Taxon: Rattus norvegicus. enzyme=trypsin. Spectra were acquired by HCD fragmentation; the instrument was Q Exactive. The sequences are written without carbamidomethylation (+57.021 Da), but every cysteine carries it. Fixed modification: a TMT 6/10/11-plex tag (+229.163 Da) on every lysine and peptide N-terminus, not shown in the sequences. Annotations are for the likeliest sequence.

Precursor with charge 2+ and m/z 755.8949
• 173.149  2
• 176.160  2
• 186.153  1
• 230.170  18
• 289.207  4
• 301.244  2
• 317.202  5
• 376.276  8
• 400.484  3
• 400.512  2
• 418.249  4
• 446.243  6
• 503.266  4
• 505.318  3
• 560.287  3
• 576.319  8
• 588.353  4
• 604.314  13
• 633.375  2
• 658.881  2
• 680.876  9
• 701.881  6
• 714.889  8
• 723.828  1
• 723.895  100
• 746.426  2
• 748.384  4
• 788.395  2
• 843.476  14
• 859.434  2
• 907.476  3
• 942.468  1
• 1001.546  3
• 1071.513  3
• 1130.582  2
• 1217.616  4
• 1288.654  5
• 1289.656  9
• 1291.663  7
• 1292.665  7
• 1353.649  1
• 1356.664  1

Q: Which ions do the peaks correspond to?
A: 376.276 y1 | 505.318 y2 | 907.476 y6 | 317.202 b1 | 446.243 b2 | 503.266 b3 | 604.314 b4 | 788.395 b6 | 859.434 b7 | 588.353 y3-CH4SO | 746.426 y5-CH4SO | 843.476 y6-CH4SO | 1001.546 y8-CH4SO | 1130.582 y9-CH4SO | 942.468 b8-CH4SO | 1071.513 b9-CH4SO | 289.207 a1 | 418.249 a2 | 576.319 a4 | 723.895 precursor-CH4SO 2+ | 230.170 cleaved tag

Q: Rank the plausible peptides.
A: SEGTPSAM[Oxidation]EK
ID confidence: 99%

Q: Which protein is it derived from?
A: AT hook containing transcription factor 1 (Ahctf1, A0A0G2K160), residues 1447 to 1456.

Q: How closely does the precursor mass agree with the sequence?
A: Calculation gives m/z 755.8948, hence an error of +0.1 ppm.